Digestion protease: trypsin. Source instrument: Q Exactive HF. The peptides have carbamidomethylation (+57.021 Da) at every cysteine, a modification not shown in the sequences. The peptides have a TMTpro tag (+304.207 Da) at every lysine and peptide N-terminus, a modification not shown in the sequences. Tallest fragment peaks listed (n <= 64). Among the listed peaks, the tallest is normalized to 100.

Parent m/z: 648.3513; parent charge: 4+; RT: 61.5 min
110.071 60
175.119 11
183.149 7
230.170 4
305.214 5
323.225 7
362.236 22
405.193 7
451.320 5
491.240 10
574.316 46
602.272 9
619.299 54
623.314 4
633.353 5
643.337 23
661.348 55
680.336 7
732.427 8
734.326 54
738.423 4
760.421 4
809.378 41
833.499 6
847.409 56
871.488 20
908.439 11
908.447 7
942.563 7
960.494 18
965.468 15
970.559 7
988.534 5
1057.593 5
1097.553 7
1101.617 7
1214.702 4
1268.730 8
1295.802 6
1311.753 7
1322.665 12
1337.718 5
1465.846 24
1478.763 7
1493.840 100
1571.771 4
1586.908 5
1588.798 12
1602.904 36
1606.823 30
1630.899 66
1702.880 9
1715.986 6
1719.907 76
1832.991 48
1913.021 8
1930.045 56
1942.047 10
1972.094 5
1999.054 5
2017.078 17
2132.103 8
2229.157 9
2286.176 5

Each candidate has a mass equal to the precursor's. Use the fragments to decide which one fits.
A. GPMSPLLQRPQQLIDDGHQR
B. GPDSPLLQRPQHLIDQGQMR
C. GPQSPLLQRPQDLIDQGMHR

B
For the b and y ions, the match counts are 4 for A, 24 for B and 4 for C.

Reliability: very high, 99%
Peak labels: 175.119 = y1, 491.240 = y4, 619.299 = y5, 734.326 = y6, 847.409 = y7, 960.494 = y8, 1097.553 = y9, 1322.665 = y11, 1478.763 = y12, 1606.823 = y13, 1719.907 = y14, 1832.991 = y15, 1930.045 = y16, 2017.078 = y17, 2132.103 = y18, 2229.157 = y19, 362.236 = b1, 574.316 = b3, 661.348 = b4, 871.488 = b6, 1268.730 = b9, 1493.840 = b11, 1630.899 = b12, 1972.094 = b15, 602.272 = y5-NH3, 1702.880 = y14-NH3, 1913.021 = y16-NH3, 1999.054 = y17-H2O, 643.337 = b4-H2O, 738.423 = b11-H2O²⁺, 633.353 = a4, 1465.846 = a11, 1602.904 = a12, 110.071 = H immonium, 305.214 = whole tag